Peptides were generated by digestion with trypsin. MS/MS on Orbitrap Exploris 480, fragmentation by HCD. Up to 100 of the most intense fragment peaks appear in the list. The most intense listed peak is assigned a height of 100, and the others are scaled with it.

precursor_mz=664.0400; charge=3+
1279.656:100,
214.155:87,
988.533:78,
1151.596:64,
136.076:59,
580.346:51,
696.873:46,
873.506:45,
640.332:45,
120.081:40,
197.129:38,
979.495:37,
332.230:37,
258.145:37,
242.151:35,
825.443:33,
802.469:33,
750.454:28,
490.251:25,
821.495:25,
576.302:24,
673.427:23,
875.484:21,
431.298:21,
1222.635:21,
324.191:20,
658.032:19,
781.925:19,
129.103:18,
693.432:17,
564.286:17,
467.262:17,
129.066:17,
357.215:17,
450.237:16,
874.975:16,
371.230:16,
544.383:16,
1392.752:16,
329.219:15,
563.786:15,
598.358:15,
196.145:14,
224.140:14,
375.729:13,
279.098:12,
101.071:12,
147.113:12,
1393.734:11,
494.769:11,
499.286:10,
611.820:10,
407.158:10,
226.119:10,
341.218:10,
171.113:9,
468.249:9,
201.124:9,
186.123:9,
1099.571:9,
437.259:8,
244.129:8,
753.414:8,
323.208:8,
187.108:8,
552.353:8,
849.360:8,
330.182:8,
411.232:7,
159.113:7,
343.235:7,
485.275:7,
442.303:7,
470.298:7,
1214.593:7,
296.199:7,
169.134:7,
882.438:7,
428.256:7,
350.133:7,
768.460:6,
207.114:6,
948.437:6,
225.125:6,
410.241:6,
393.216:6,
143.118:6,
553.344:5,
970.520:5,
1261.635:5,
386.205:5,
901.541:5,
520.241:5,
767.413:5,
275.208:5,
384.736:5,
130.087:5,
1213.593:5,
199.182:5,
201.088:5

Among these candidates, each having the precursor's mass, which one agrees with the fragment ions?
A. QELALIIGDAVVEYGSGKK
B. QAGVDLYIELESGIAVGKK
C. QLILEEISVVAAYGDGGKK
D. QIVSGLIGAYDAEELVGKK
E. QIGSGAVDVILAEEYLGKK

D, peptide QIVSGLIGAYDAEELVGKK. b and y ions matched to peaks: 3 for A, 4 for B, 8 for C, 29 for D and 6 for E.

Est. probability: 0.99
Marked peaks: 101.07 = a1+; 129.07 = int GA; 129.10 = y1-H2O+; 130.09 = y1-NH3+; 136.08 = immonium Y; 143.12 = int GL-CO; 147.11 = y1+; 159.11 = int VS-CO; 171.11 = int GL; 186.12 = int GK; 187.11 = int VS; 201.09 = int AE; 214.16 = a2+; 224.14 = b2-H2O+; 225.13 = b2-NH3+; 226.12 = int VSG-H2O; 242.15 = b2+; 244.13 = int VSG; 258.15 = int SGL; 275.21 = y2+; 279.10 = int YD; 323.21 = b3-H2O+; 324.19 = b3-NH3+; 332.23 = y3+; 341.22 = b3+; 350.13 = int AYD; 357.22 = int IVSG; 371.23 = int SGLI; 407.16 = int GAYD; 410.24 = b4-H2O+; 428.26 = b4+; 431.30 = y4+; 437.26 = y8++; 467.26 = b5-H2O+; 468.25 = b5-NH3+; 485.28 = b5+; 494.77 = y9++; 544.38 = y5+; 576.30 = y10++; 580.35 = b6-H2O+; 598.36 = b6+; 611.82 = y11++; 640.33 = y12++; 658.03 = p-H2O+++; 673.43 = y6+; 693.43 = b7-H2O+; 696.87 = y13++; 750.45 = b8-H2O+; 753.41 = y14++; 768.46 = b8+; 781.93 = y15++; 802.47 = y7+; 821.50 = b9-H2O+; 825.44 = y16++; 873.51 = y8+; 874.98 = y17++; 875.48 = y17++ iso1; 970.52 = y9-H2O+; 988.53 = y9+; 1099.57 = b11-H2O+; 1151.60 = y10+; 1222.64 = y11+; 1261.64 = y12-H2O+; 1279.66 = y12+; 1392.75 = y13+
Probably co-isolated: ISFPDFVDKMK (2+, m/z 663.85): 201.12 = b2+; 767.41 = y6+; 882.44 = y7+; 979.50 = y8+; 1213.59 = y10+